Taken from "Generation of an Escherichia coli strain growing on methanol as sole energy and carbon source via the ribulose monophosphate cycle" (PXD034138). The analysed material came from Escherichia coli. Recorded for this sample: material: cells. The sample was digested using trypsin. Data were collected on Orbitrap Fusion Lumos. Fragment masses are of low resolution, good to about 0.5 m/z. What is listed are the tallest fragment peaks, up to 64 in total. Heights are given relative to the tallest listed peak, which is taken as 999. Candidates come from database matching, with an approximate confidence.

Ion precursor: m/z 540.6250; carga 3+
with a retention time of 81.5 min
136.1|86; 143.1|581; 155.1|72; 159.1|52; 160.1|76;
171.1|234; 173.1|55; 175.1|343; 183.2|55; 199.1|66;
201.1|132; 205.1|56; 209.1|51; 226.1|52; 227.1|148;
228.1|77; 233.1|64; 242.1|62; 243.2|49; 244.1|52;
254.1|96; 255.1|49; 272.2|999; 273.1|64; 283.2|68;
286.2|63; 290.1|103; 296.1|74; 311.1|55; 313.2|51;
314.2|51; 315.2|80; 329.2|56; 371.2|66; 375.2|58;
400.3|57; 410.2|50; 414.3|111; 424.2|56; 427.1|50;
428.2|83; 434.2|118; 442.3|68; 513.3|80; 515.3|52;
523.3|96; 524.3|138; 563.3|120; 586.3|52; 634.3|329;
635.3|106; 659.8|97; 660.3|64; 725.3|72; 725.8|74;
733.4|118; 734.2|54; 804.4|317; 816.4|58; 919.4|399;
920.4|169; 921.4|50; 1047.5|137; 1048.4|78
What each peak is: 175.1 -> y1 | 434.2 -> y3 | 563.3 -> y4 | 634.3 -> y5 | 733.4 -> y6 | 804.4 -> y7 | 919.4 -> y8 | 1047.5 -> y9 | 524.3 -> y9++ | 725.3 -> y13++ | 171.1 -> b2 | 816.4 -> b8 | 286.2 -> y2-NH3 | 442.3 -> b5-H2O | 143.1 -> a2 | 375.2 -> a4 | 635.3 -> y5 M+1 | 734.2 -> y6 M+1 | 920.4 -> y8 M+1 | 1048.4 -> y9 M+1
Putative peptide: AVMTGLKDAVAEMKR
Confidence in the match: secure
Next best: none in contention
Cleavages seen: 9 of 14 | Protein: Pyridoxine 5'-phosphate synthase (pdxJ, P0A795) | Residues: 222-236 | Observed mass: 1618.853 Da | Order taken from the database: A1-V2, M3-L6, M13-K14